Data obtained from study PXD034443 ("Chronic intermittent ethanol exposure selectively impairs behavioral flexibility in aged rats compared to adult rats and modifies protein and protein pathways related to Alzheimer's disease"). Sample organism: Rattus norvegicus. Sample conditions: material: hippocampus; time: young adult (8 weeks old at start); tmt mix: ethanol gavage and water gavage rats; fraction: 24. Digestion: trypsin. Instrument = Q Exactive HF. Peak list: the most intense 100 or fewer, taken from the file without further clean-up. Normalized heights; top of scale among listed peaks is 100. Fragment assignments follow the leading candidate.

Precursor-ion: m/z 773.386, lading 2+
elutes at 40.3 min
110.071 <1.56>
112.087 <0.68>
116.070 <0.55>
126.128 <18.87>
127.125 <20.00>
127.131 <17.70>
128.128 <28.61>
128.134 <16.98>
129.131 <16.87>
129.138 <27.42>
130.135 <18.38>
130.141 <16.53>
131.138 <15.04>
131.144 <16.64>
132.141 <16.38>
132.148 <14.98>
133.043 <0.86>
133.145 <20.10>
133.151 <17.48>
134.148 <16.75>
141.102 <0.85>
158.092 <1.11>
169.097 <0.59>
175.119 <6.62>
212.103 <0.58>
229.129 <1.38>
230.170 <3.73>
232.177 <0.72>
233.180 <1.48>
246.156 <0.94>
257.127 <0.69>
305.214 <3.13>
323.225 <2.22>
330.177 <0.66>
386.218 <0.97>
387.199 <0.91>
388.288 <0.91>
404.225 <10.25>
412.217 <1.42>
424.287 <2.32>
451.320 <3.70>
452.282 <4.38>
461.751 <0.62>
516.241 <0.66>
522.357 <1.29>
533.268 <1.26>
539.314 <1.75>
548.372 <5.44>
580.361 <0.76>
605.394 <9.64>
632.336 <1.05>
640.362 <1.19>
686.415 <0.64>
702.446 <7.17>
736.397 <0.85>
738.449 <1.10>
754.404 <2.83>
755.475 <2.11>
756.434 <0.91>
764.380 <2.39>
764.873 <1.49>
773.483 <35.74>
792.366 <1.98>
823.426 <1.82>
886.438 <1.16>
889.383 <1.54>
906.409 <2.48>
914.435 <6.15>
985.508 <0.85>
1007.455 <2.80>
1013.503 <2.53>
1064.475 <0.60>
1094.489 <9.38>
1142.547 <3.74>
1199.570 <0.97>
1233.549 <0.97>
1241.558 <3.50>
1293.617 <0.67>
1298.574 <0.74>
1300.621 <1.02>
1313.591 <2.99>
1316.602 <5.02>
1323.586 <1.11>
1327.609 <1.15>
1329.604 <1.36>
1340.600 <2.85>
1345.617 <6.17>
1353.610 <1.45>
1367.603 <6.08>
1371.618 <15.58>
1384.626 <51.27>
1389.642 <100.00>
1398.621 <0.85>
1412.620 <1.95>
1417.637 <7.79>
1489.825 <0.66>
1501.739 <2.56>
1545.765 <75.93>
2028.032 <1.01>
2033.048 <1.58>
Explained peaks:
175.119,y1 +R
246.156,y2 +A
404.225,y4 +GT
533.268,y5 +E
632.336,y6 +V
792.366,y7 +C(+57.02)
906.409,y8 +N
1007.455,y9 +T
1094.489,y10 +S
452.282,b1 +(+304.21)-F
539.314,b2 +S
640.362,b3 +T
754.404,b4 +N
914.435,b5 +C(+57.02)
1013.503,b6 +V
1142.547,b7 +E
1199.570,b8 +G
1300.621,b9 +T
158.092,y1-NH3
229.129,y2-NH3
330.177,y3-NH3
386.218,y4-H2O
387.199,y4-NH3
516.241,y5-NH3
889.383,y8-NH3
736.397,b4-H2O
424.287,a1
886.438,a5
985.508,a6
764.380,precursor-H2O 2+
1545.765,precursor
112.087,imm R-NH3
133.043,imm C(cam)
305.214,whole tag
126.128,reporter ion
127.125,reporter ion
127.131,reporter ion
128.128,reporter ion
128.134,reporter ion
129.131,reporter ion
129.138,reporter ion
130.135,reporter ion
130.141,reporter ion
131.138,reporter ion
131.144,reporter ion
132.141,reporter ion
132.148,reporter ion
133.145,reporter ion
133.151,reporter ion
134.148,reporter ion
Suggested sequence: (+304.21)-FSTNC(+57.02)VEGTAR [99%]
Bonds covered: 10 of 10
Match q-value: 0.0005
Measured neutral mass: 1544.757 Da
Order not shown by the fragments: none